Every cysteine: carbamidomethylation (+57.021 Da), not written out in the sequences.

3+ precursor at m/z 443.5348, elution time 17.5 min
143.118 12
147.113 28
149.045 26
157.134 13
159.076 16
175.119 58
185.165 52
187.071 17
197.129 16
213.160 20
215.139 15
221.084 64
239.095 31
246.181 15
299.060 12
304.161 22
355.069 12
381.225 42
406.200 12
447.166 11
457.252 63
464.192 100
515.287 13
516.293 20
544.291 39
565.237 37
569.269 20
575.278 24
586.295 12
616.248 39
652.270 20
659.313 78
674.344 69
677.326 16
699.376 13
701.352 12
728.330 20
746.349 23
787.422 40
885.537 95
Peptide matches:
* ELRYDSTCER (confidence 0.99)
Theoretical neutral mass: 1327.5827 Da | Precursor mass error: -0.1 ppm | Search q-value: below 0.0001 | Source protein: Complement component C8 alpha chain (C8A, P07357) | Position in protein: 187-196 | Species: Homo sapiens | Precursor neutral mass: 1327.583 Da | Residues the ladder does not order: E1-D5
Ion assignments:
- 175.119: y1
- 215.139: a2
- 304.161: y2
- 381.225: b3-H2O
- 447.166: y3-NH3
- 464.192: y3
- 544.291: b4-H2O
- 565.237: y4
- 652.270: y5
- 659.313: b5-H2O
- 677.326: b5
- 746.349: b6-H2O

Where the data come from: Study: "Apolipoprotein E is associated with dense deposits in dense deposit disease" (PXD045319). Species: Homo sapiens. FFPE kidney sections; glomeruli laser-microdissected, heat-extracted in Tris/zwittergent, reduced (TCEP), alkylated, trypsin/LysC digested; nanoLC C18 80-min gradient, DDA on Orbitrap Exploris 480 or Q Exactive HF. Sample conditions: material: laser-microdissected glomeruli (FFPE kidney biopsy); clinical group: C3 glomerulonephritis. The sample was digested using trypsin.